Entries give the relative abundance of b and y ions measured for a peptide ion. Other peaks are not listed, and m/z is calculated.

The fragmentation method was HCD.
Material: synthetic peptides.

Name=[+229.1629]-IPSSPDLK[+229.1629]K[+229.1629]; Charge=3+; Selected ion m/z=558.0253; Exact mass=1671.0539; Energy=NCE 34
# mass | Rel. Int. [%] | label
343.254 | 59 | b1
367.270 | 2 | y2^2
376.276 | 5 | y1
423.812 | 61 | y3^2
527.339 | 1 | b3
529.852 | 11 | y5^2
573.368 | 6 | y6^2
614.371 | 2 | b4
616.884 | 4 | y7^2
648.900 | 2 | b8^2
665.411 | 100 | y8^2
826.451 | 8 | b6
//

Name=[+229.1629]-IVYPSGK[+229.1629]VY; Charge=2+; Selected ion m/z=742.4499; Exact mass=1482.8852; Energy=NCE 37
# mass | Rel. Int. [%] | label
343.254 | 65 | b1
440.260 | 2 | y6^2
442.323 | 66 | b2
602.379 | 19 | b7^2
605.386 | 48 | b3
638.407 | 9 | y3
651.913 | 10 | b8^2
695.429 | 13 | y4
702.439 | 2 | b4
782.461 | 9 | y5
789.471 | 4 | b5
846.492 | 3 | b6
879.514 | 100 | y6
1042.577 | 41 | y7
1141.646 | 29 | y8
//

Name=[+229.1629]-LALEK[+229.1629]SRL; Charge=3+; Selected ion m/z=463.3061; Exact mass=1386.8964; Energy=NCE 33
# mass | Rel. Int. [%] | label
132.102 | 11 | y1
288.203 | 4 | y2
343.254 | 34 | b1
366.750 | 49 | y4^2
375.235 | 6 | y3
414.291 | 100 | b2
431.271 | 11 | y5^2
487.813 | 15 | y6^2
507.342 | 99 | b5^2
523.332 | 66 | y7^2
527.375 | 36 | b3
550.858 | 48 | b6^2
656.418 | 22 | b4
974.620 | 2 | y6
1045.657 | 5 | y7
//

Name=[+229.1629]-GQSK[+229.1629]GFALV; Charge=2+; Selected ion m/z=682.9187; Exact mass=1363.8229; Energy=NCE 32
# mass | Rel. Int. [%] | label
231.170 | 3 | y2
287.192 | 4 | b1
415.250 | 5 | b2
430.274 | 11 | b4^2
458.784 | 7 | b5^2
502.282 | 2 | b3
532.319 | 39 | b6^2
567.837 | 96 | b7^2
624.379 | 100 | b8^2
863.555 | 2 | y6
950.587 | 3 | y7
1063.630 | 1 | b6
1078.646 | 1 | y8
1134.667 | 1 | b7
//

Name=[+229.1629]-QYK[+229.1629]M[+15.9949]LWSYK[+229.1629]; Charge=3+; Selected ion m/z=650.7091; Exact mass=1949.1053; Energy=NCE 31
# mass | Rel. Int. [%] | label
358.229 | 29 | b1
376.276 | 43 | y1
439.779 | 43 | b3^2
513.296 | 29 | b4^2
539.339 | 43 | y2
569.838 | 86 | b5^2
626.371 | 100 | y3
662.878 | 57 | b6^2
706.394 | 29 | b7^2
787.926 | 14 | b8^2
796.949 | 43 | y8^2
812.450 | 86 | y4
925.534 | 29 | y5
//

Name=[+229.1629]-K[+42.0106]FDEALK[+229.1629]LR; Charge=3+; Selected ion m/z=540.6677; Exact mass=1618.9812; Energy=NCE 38
# mass | Rel. Int. [%] | label
175.119 | 36 | y1
288.203 | 4 | y2
323.234 | 2 | y3^2
331.689 | 5 | b3^2
379.776 | 3 | y4^2
396.210 | 3 | b4^2
400.276 | 20 | b1
415.295 | 45 | y5^2
479.816 | 100 | y6^2
537.329 | 4 | y7^2
547.344 | 8 | b2
610.864 | 15 | y8^2
645.461 | 2 | y3
662.371 | 61 | b3
666.900 | 41 | b7^2
723.442 | 22 | b8^2
758.545 | 2 | y4
791.414 | 21 | b4
829.582 | 2 | y5
862.451 | 13 | b5
958.625 | 1 | y6
975.535 | 3 | b6
1073.652 | 2 | y7
1220.720 | 5 | y8
//

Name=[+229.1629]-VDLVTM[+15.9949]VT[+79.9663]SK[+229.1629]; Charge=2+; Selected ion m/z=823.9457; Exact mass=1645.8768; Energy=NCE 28
# mass | Rel. Int. [%] | label
329.239 | 44 | b1
376.276 | 50 | y1
444.266 | 75 | b2
463.308 | 100 | y2
557.350 | 27 | b3
644.322 | 7 | y3
656.418 | 41 | b4
757.466 | 20 | b5
904.501 | 5 | b6
991.473 | 10 | y6
1003.570 | 15 | b7
1203.626 | 11 | y8
//

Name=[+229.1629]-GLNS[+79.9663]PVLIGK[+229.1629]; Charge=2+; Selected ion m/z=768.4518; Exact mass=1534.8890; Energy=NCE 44
# mass | Rel. Int. [%] | label
287.192 | 96 | b1
376.276 | 37 | y1
400.276 | 59 | b2
433.297 | 100 | y2
514.319 | 69 | b3
546.381 | 50 | y3
659.465 | 30 | y4
758.534 | 4 | y5
855.586 | 19 | y6
//

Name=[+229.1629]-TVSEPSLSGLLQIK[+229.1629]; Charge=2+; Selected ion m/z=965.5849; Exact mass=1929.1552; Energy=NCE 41
# mass | Rel. Int. [%] | label
331.218 | 100 | b1
376.276 | 80 | y1
430.286 | 61 | b2
489.360 | 39 | y2
517.318 | 63 | b3
617.418 | 28 | y3
646.361 | 75 | b4
730.502 | 20 | y4
743.414 | 8 | b5
830.446 | 18 | b6
843.586 | 4 | y5
900.608 | 8 | y6
943.530 | 8 | b7
987.640 | 9 | y7
1030.562 | 6 | b8
1087.583 | 15 | b9
1100.724 | 2 | y8
1187.756 | 2 | y9
1200.667 | 9 | b10
1284.809 | 9 | y10
1313.751 | 3 | b11
1413.851 | 1 | y11
1441.810 | 2 | b12
1500.883 | 1 | y12
//

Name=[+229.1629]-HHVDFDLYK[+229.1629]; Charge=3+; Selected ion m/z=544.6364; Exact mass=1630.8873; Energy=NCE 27
# mass | Rel. Int. [%] | label
252.648 | 16 | b2^2
270.173 | 2 | y2^2
302.182 | 16 | b3^2
326.715 | 1 | y3^2
359.695 | 45 | b4^2
367.229 | 8 | b1
376.276 | 26 | y1
433.230 | 11 | b5^2
490.743 | 100 | b6^2
504.288 | 17 | b2
539.339 | 51 | y2
547.285 | 27 | b7^2
603.356 | 2 | b3
628.817 | 3 | b8^2
633.340 | 2 | y8^2
652.423 | 16 | y3
718.383 | 2 | b4
767.450 | 11 | y4
914.518 | 6 | y5
980.479 | 3 | b6
1029.545 | 9 | y6
//

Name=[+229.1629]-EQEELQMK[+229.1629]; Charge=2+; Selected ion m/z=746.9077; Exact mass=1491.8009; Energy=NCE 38
# mass | Rel. Int. [%] | label
359.213 | 71 | b1
376.276 | 80 | y1
487.271 | 41 | b2
507.316 | 59 | y2
616.314 | 51 | b3
635.375 | 46 | y3
745.357 | 100 | b4
748.459 | 34 | y4
858.441 | 59 | b5
877.501 | 20 | y5
986.499 | 59 | b6
1006.544 | 15 | y6
1117.540 | 22 | b7
1134.603 | 17 | y7
//

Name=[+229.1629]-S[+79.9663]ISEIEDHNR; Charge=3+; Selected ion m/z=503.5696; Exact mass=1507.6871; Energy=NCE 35
# mass | Rel. Int. [%] | label
175.119 | 39 | y1
213.614 | 27 | y3^2
271.128 | 19 | y4^2
289.162 | 25 | y2
335.649 | 10 | y5^2
392.191 | 24 | y6^2
397.169 | 15 | b1
426.221 | 89 | y3
510.253 | 6 | b2
541.248 | 62 | y4
597.285 | 5 | b3
670.290 | 100 | y5
726.327 | 57 | b4
783.374 | 24 | y6
839.411 | 8 | b5
912.417 | 5 | y7
999.449 | 3 | y8
//